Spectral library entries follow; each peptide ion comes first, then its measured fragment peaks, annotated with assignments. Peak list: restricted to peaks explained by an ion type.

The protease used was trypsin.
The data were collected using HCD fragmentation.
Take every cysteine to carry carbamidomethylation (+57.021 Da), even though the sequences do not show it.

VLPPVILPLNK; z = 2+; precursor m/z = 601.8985
```
129.102=0.418 y1-18
130.087=0.180 y1-17
147.113=0.294 y1
169.134=0.087 internal-PV-28
185.164=0.271 a2
197.129=0.123 internal-PV
213.159=0.110 b2
261.158=0.129 y2
310.210=0.053 b3
325.188=0.061 internal-PLN
407.265=0.146 b4
447.297=0.312 y8^2+
471.295=0.260 y4
495.822=1.000 y9^2+
520.348=0.243 internal-PPVIL
697.458=0.062 y6
796.541=0.133 y7
893.584=0.262 y8
990.630=0.143 y9
```
Confidence in the match: high

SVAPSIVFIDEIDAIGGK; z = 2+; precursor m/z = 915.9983
```
159.113=0.331 a2
187.108=0.377 b2
258.146=0.233 b3
261.156=0.358 y3
445.273=0.243 y5
560.304=0.229 y6
802.423=0.361 y8
1030.544=0.522 y10
1177.614=1.000 y11
1276.681=0.815 y12
```
Confidence in the match: high

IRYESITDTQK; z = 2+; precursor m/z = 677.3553
```
147.113=0.431 y1
201.124=0.033 internal-SI
217.082=0.090 internal-ES
230.114=0.132 internal-TQ
253.165=0.159 b2-17
257.161=0.126 y2-18
258.145=0.259 y2-17
270.193=0.046 b2
275.171=0.108 y2
376.220=0.307 y3
423.232=0.038 b7-18^2+
432.239=0.035 b7^2+
491.247=0.062 y4
540.269=0.079 b9^2+
562.297=0.100 b4
592.295=0.103 y5
649.332=0.125 b5
668.349=0.249 p-18^2+
668.846=0.394 p-17^2+
734.422=0.139 a6
762.417=0.331 b6
792.411=0.057 y7
845.453=0.065 b7-18
863.465=0.263 b7
960.477=0.044 b8-18
978.492=1.000 b8
1051.551=0.056 a9
1061.531=0.158 b9-18
1079.540=0.327 b9
1084.520=0.071 y9
1179.599=0.149 a10
1207.602=0.296 b10
```
Confidence in the match: high